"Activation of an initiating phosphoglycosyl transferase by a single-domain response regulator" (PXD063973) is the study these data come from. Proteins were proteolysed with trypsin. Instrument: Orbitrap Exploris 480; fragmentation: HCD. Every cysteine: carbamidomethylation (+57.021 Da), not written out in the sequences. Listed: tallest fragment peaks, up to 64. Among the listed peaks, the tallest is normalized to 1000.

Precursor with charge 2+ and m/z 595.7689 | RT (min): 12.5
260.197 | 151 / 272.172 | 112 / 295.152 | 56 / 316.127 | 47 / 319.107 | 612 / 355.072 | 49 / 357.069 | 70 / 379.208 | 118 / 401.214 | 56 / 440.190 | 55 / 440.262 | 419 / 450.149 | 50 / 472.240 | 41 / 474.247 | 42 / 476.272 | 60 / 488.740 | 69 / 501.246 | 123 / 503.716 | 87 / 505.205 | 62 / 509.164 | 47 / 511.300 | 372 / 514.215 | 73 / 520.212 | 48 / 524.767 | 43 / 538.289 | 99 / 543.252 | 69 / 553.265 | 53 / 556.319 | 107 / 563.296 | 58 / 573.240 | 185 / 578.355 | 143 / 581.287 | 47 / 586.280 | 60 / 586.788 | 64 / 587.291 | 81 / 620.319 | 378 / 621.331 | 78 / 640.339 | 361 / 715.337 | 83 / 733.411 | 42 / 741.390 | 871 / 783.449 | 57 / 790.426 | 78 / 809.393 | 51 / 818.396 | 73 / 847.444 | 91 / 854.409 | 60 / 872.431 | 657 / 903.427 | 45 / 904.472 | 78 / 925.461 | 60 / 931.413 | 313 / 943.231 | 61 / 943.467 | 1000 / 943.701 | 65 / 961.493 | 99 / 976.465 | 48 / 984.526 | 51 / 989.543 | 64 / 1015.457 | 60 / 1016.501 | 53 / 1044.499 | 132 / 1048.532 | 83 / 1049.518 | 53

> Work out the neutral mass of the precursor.
1189.523 Da, obtained as 2 × (m/z − 1.00728).

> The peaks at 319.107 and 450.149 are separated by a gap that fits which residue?
gap=131.042; residue=methionine (M); residue mass=131.040

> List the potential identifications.
SCAMTEAPAPR (almost certain)

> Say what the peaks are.
- 272.172: y2
- 319.107: b3
- 440.262: y4
- 450.149: b4
- 472.240: y9 2+
- 511.300: y5
- 543.252: y10-H2O 2+
- 640.339: y6
- 741.390: y7
- 872.431: y8
- 925.461: y9-H2O
- 943.467: y9

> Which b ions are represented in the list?
b3 and b4.

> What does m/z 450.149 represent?
mz=450.149; ion=b4; description=the first 4 residues (SCAM), charge 1+

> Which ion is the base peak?
The signal at m/z 943.467 is annotated y9: the last 9 residues (AMTEAPAPR), charge 1+.

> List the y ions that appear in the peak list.
y2, y4, y5, y6, y7, y8 and y9.